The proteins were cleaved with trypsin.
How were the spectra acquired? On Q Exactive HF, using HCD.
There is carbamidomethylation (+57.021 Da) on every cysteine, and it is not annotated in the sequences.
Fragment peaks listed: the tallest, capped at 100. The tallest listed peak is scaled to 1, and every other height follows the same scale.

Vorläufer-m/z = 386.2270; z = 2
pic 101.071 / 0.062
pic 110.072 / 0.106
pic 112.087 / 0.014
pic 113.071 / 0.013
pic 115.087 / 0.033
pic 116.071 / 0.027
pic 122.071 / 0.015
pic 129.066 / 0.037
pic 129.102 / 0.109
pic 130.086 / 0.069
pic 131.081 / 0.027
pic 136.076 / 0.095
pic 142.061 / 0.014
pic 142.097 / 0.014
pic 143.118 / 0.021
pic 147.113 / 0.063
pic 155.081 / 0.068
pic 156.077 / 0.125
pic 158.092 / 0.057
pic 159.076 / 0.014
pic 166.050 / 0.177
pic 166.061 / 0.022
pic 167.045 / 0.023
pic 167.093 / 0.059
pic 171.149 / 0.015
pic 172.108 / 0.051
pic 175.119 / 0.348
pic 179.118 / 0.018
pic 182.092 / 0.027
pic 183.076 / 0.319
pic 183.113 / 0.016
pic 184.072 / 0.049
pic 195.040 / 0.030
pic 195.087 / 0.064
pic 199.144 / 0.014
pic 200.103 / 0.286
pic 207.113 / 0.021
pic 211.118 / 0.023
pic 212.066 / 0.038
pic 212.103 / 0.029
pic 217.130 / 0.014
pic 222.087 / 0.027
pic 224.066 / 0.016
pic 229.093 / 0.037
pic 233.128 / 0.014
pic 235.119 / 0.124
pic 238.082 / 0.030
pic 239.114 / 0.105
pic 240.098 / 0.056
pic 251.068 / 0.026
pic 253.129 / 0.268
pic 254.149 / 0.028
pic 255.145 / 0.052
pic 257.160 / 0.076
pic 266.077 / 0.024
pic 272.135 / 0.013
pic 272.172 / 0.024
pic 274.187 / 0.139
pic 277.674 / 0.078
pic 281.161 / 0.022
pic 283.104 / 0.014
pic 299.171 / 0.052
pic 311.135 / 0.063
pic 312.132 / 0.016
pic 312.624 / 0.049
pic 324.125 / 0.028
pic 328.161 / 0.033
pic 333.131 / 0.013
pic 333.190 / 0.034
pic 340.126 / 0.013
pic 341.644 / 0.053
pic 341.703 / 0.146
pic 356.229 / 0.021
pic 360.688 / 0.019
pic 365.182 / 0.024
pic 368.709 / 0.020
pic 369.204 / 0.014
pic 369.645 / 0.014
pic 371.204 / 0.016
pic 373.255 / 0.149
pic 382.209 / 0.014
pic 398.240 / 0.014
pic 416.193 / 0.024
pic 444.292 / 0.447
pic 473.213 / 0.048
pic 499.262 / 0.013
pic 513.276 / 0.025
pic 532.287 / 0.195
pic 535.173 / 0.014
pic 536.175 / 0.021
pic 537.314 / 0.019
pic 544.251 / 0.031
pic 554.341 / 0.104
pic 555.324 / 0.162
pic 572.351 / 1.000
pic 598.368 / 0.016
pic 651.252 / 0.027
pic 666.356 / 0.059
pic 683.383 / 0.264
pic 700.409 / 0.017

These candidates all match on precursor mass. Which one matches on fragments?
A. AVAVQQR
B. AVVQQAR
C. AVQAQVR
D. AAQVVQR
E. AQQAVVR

AQQAVVR, listed as E. b and y ions with a match: 2 for A, 3 for B, 4 for C, 2 for D and 8 for E.

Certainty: 99%
Peak annotations: 175.119 y1; 274.187 y2; 373.255 y3; 444.292 y4; 572.351 y5; 700.409 y6; 200.103 b2; 328.161 b3; 158.092 y1-NH3; 257.160 y2-NH3; 356.229 y3-NH3; 555.324 y5-NH3; 683.383 y6-NH3; 182.092 b2-H2O; 183.076 b2-NH3; 311.135 b3-NH3; 172.108 a2; 171.149 internal VV-CO; 199.144 internal VV; 299.171 internal QAV; 398.240 internal QAVV; 101.071 imm. Q; 112.087 imm. R-NH3